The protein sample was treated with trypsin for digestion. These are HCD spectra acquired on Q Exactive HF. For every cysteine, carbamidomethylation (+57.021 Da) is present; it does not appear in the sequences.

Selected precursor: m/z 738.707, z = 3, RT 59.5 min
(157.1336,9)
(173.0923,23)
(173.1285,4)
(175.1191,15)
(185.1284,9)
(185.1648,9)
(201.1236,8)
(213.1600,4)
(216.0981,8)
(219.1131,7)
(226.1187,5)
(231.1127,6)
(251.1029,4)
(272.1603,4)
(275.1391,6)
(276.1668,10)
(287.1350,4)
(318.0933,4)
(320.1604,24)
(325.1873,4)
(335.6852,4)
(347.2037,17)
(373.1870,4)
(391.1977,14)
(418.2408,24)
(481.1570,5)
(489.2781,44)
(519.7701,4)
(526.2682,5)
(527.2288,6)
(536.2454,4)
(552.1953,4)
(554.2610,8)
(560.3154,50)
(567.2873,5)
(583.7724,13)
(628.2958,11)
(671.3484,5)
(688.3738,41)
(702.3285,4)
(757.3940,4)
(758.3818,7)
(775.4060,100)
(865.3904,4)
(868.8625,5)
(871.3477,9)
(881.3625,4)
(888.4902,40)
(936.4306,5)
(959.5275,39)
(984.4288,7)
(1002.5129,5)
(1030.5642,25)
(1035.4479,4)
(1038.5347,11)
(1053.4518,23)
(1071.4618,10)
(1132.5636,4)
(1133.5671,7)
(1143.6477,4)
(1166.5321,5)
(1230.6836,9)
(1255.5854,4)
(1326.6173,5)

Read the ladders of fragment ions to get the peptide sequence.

A precursor at m/z 738.707 with charge 3+ means a neutral mass of 2213.099 Da.

y series (read from the C-terminus; start 19.018, water plus a proton):
y1 175.1191: +156.1013 = R
y2 276.1668: +101.0477 = T
y3 347.2037: +71.0369 = A
y4 418.2408: +71.0371 = A
y5 489.2781: +71.0373 = A
y6 560.3154: +71.0373 = A
y7 688.3738: +128.0584 = Q
y8 775.4060: +87.0322 = S
y9 888.4902: +113.0842 = L/I
y10 959.5275: +71.0373 = A
y11 1030.5642: +71.0367 = A
y12 1143.6477: +113.0835 = L/I
y13 1230.6836: +87.0359 = S
Mass difference, last y ion to MH+: 983.42 = a stretch of undetermined residues

b ladder, read from the N-terminal end, beginning with a proton (1.007):
b2 173.0923: +172.0850 = possibly A + T (order not shown)
b3 320.1604: +147.0681 = F
b4 391.1977: +71.0373 = A
b5 554.2610: +163.0633 = Y
b? 871.3477: +317.0867 = a stretch of undetermined residues
b? 984.4288: +113.0811 = L/I
b? 1071.4618: +87.0330 = S
b? 1255.5854: +184.1236 = possibly A + L/I (order not shown)
b? 1326.6173: +71.0319 = A

Reading, N- to C-terminus: [gap 172.0850]FAY[gap 317.0867]LSLAALSQAAAATR (unresolved stretches are given as masses). Mass does not tell L from I, so L stands for either.

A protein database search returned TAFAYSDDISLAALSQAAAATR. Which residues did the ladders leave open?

The gap of 172.0850 is TA, calculated 172.085.
The gap of 317.0867 is SDD, calculated 317.086.
Total: 2213.096 Da calculated, 2213.099 Da from the precursor.

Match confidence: 99%
Identified fragments:
m/z 175.1191: y1
m/z 276.1668: y2
m/z 347.2037: y3
m/z 418.2408: y4
m/z 489.2781: y5
m/z 560.3154: y6
m/z 688.3738: y7
m/z 775.4060: y8
m/z 888.4902: y9
m/z 959.5275: y10
m/z 1030.5642: y11
m/z 1143.6477: y12
m/z 1230.6836: y13
m/z 173.0923: b2
m/z 320.1604: b3
m/z 391.1977: b4
m/z 554.2610: b5
m/z 871.3477: b8
m/z 984.4288: b9
m/z 1071.4618: b10
m/z 1255.5854: b12
m/z 1326.6173: b13
m/z 671.3484: y7-NH3
m/z 335.6852: y7-H2O^2
m/z 757.3940: y8-H2O
m/z 758.3818: y8-NH3
m/z 373.1870: b4-H2O
m/z 536.2454: b5-H2O
m/z 1053.4518: b10-H2O
m/z 1166.5321: b11-H2O
m/z 526.2682: a5
m/z 157.1336: internal-LA-CO
m/z 173.1285: internal-IS-CO
m/z 185.1284: internal-LA
m/z 201.1236: internal-IS
m/z 216.0981: internal-SQ
m/z 219.1131: internal-AF
m/z 251.1029: internal-YS
m/z 272.1603: internal-SLA
m/z 287.1350: internal-SQA
m/z 318.0933: internal-SDD
m/z 481.1570: internal-YSDD